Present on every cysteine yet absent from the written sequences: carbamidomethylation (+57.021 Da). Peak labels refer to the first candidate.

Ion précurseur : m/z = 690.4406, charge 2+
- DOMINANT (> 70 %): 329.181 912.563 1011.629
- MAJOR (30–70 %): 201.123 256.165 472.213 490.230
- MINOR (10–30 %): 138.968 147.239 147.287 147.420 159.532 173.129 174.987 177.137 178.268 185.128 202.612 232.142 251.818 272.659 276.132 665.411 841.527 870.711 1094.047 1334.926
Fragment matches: 185.128 -> b2; 232.142 -> y2; 256.165 -> b3; 841.527 -> y7; 912.563 -> y8; 1011.629 -> y9
Best candidate: LAAIVAK(+27.99)QVLLGR (probable)
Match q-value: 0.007

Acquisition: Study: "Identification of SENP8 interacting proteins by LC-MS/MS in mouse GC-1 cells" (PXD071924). Sample source (organism): Mus musculus. Conditions of this sample: strain: GC-1 spermatogonial cell line; material: cell lysate; genotype: Flag-SENP8 overexpression; extract: anti-Flag immunoprecipitation, in-gel digest. The peptides result from digestion with trypsin. Mass spectrometer: Orbitrap Fusion Lumos. Fragments with a clear isotope pattern were recalculated as singly charged ions.